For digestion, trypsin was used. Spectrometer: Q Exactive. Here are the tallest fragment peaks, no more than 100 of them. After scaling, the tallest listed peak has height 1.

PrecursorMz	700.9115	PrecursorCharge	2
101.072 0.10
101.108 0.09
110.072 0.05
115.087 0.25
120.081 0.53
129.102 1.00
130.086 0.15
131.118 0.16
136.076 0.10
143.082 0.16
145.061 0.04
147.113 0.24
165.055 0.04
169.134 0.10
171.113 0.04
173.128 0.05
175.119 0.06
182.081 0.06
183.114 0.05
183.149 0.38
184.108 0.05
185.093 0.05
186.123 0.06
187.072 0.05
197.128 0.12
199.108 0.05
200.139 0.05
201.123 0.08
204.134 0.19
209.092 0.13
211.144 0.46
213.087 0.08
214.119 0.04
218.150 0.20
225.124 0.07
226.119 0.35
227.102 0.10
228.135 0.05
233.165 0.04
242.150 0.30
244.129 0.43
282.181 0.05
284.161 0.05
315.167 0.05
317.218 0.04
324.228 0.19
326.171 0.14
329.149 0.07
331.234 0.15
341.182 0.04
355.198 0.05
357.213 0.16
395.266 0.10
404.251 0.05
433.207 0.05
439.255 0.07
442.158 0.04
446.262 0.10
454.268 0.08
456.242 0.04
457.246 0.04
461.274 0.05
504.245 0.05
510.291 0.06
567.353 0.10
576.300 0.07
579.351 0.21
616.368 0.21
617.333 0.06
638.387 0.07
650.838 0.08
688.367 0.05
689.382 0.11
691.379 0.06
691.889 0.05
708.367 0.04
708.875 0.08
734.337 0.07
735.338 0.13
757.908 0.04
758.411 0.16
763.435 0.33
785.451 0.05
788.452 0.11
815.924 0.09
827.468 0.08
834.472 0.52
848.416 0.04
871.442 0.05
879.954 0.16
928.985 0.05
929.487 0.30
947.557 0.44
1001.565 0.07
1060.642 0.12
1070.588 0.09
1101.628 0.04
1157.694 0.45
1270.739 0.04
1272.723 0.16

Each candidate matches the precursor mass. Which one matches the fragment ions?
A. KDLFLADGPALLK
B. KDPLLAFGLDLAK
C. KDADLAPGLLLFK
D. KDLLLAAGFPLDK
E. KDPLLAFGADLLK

The peptide is KDPLLAFGLDLAK (B).

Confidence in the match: secure
Fragment assignments: 129.102 y1-H2O, 120.081 Imm-F, 834.472 y8, 211.144 internal-PL, 1157.694 y11, 947.557 y9, 244.129 b2, 183.149 internal-PL-CO, 226.119 b2-H2O, 763.435 y7, 147.113 y1, 579.351 y11^2, 616.368 y6, 218.150 y2, 324.228 internal-PLL, 1272.723 y12, 130.086 y1-NH3, 331.234 y3, 326.171 internal-DPL, 1060.642 y10, 227.102 b2-NH3, 395.266 internal-PLLA, 446.262 y4, 567.353 b5, 1070.588 b10, 101.108 a1, 454.268 b4, 201.123 y2-NH3, 213.087 internal-DP, 439.255 internal-DPLL, 638.387 b6, 200.139 y2-H2O, 433.207 internal-FGLD, 185.093 internal-DP-CO, 785.451 b7, 341.182 b3, 171.113 internal-GL